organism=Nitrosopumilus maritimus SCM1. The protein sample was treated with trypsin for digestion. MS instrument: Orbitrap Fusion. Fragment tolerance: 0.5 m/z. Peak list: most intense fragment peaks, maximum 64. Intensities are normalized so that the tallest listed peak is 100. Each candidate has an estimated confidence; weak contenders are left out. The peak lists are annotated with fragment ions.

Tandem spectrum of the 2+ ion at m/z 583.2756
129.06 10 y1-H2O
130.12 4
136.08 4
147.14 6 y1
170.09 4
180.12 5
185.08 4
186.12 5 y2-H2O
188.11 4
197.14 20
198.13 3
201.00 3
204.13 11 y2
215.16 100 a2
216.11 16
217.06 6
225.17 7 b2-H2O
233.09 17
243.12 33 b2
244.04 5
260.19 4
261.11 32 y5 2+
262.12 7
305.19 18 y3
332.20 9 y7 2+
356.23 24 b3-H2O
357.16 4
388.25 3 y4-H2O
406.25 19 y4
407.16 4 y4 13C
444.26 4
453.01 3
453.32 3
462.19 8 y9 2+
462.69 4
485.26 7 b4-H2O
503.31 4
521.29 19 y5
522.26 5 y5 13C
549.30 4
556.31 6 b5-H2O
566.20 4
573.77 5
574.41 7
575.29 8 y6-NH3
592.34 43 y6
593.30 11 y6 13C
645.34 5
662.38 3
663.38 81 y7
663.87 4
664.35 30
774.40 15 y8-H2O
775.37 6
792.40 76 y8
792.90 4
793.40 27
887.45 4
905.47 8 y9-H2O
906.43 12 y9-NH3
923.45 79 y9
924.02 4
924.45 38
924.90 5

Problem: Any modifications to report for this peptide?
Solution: No modification to report.

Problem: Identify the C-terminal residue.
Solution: The residue is lysine (K).

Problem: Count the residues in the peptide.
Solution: 11 residues.

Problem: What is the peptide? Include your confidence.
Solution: {"EIMEAADTTGK": "99%"}

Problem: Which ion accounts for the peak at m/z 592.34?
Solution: The ion at m/z 592.34 is y6, corresponding to the last 6 residues (ADTTGK), charge 1+.